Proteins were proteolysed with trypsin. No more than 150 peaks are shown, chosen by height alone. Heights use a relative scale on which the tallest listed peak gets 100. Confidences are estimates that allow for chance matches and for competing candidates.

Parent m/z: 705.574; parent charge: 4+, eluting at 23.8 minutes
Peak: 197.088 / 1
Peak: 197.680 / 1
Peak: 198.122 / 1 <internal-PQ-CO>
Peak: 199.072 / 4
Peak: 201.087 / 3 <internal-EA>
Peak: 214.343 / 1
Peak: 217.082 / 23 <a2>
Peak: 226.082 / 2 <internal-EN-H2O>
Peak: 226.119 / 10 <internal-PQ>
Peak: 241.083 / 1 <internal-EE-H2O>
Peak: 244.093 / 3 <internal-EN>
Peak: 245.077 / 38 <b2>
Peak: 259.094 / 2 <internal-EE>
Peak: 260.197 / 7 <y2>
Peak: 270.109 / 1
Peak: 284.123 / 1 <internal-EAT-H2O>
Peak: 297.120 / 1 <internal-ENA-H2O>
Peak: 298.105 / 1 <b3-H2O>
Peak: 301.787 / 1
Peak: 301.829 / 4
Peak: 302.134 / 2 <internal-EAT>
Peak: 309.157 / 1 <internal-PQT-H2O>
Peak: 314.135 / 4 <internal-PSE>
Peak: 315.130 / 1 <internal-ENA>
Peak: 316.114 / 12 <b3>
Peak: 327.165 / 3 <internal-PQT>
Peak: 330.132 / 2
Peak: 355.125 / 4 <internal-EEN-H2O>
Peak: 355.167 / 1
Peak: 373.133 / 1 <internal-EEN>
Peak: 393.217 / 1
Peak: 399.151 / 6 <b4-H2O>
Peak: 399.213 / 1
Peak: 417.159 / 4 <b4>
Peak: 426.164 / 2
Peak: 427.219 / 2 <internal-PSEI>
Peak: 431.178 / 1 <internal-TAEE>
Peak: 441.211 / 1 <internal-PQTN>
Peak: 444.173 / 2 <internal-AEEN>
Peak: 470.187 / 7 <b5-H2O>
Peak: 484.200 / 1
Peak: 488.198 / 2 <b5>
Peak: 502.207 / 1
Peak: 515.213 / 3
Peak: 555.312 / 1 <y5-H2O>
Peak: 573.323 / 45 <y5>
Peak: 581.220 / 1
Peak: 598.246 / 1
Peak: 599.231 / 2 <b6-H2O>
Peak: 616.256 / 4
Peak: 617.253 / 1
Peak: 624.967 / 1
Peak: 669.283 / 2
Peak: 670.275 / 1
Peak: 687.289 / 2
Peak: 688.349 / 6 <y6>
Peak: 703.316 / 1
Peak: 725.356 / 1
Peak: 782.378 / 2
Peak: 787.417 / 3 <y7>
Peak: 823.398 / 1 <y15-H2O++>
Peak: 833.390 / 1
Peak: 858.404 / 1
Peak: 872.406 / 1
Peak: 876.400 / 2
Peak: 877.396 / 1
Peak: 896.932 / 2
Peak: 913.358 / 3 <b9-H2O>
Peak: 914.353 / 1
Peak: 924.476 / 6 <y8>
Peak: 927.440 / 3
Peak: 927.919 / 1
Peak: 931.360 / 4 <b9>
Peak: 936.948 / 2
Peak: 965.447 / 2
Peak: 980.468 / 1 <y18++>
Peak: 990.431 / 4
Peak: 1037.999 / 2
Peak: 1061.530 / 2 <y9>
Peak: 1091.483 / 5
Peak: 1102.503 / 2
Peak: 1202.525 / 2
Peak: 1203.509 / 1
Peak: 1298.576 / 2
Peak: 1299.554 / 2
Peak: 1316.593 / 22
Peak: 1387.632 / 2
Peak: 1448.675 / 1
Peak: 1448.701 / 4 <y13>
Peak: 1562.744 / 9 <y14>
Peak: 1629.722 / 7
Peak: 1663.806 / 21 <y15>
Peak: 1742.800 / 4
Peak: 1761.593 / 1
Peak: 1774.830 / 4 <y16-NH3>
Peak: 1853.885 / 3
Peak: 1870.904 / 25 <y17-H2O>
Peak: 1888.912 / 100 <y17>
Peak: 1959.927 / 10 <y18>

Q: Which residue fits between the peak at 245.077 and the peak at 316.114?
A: The match is alanine (A): gap 71.037, residue mass 71.037.

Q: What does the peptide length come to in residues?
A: 26 amino acid residues.

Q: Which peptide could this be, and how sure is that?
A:
1. DEATAEENAPQTNGTTQHHVDPSEIK	confident

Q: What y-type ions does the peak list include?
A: y2, y5, y6, y7, y8, y9, y13, y14, y15, y17 and y18.

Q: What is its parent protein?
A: AMP-activated protein kinase glycogen-binding domain-containing protein (SMACR_07073, A0A8S8ZLW7), residues 110 to 135.